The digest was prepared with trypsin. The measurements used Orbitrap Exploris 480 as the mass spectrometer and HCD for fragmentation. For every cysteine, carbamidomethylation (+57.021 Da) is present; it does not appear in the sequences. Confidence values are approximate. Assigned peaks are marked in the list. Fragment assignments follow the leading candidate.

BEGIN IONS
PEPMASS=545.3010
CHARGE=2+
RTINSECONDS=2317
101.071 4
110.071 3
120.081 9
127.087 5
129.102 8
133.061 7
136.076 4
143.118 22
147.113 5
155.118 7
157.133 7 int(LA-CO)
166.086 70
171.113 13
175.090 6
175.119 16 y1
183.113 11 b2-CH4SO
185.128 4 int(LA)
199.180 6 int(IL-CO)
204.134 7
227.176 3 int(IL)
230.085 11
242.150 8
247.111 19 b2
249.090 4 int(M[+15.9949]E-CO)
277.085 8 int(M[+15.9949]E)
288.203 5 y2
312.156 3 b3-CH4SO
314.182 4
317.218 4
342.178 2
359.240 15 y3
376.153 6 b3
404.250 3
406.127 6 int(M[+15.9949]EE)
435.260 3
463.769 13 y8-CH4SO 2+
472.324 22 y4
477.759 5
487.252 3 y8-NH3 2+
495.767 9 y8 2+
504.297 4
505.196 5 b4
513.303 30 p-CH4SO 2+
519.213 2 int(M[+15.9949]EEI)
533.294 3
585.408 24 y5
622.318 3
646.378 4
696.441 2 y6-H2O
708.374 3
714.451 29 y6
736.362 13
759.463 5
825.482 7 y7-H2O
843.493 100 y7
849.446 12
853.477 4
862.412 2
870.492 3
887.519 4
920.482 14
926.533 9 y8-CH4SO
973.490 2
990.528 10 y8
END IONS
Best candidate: VM[+15.9949]EEILALR, probability 0.99
Mods: oxidation on M2
Calculated monoisotopic mass: 1088.5900 Da
Error: -2.3 ppm
Intensity explained: 57%
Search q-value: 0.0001
Neutral mass: 1088.587 Da
Residues whose order the peaks leave open: none